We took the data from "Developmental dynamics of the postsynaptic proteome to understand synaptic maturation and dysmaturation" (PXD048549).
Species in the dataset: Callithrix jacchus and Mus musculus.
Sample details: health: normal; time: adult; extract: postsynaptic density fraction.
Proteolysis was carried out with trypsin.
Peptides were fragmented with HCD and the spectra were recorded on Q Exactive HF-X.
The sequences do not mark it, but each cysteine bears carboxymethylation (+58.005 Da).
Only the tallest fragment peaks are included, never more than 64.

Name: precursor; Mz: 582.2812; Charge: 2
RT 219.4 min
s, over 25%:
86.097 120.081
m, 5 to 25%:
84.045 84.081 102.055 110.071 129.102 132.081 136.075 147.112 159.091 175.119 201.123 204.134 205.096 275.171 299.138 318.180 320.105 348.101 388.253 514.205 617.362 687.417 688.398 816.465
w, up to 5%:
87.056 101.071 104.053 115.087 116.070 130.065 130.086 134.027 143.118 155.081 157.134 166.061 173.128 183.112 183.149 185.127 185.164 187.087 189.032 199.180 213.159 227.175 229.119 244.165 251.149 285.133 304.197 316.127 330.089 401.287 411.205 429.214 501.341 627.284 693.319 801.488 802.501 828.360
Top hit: CWEWLLAGK (0.99)
Modified residues: only the fixed ones
Formula: C55H78N12O14S
Monoisotopic mass: 1162.5481 Da
Mass error: -0.2 ppm
Explained intensity: 52%
Cleavages seen: 7 of 8
Precursor neutral mass: 1162.548 Da
Termini: one end was not made by the enzyme
Order not shown by the fragments: C1-W2
Fragment ions: 147.112 [y(1) +K], 204.134 [y(2) +G], 275.171 [y(3) +A], 388.253 [y(4) +L], 501.341 [y(5) +L], 687.417 [y(6) +W], 816.465 [y(7) +E], 348.101 [b(2) +CW], 129.102 [y(1)-H2O], 130.086 [y(1)-NH3], 330.089 [b(2)-H2O], 134.027 [a(1)], 320.105 [a(2)], 157.134 [internal LA-CO], 185.127 [internal LA], 199.180 [internal LL-CO], 227.175 [internal LL], 316.127 [internal WE], 411.205 [internal EWL-H2O], 429.214 [internal EWL], 84.045 [E-H2O immonium], 84.081 [K-NH3 immonium], 86.097 [L/I immonium], 102.055 [E immonium], 159.091 [W immonium]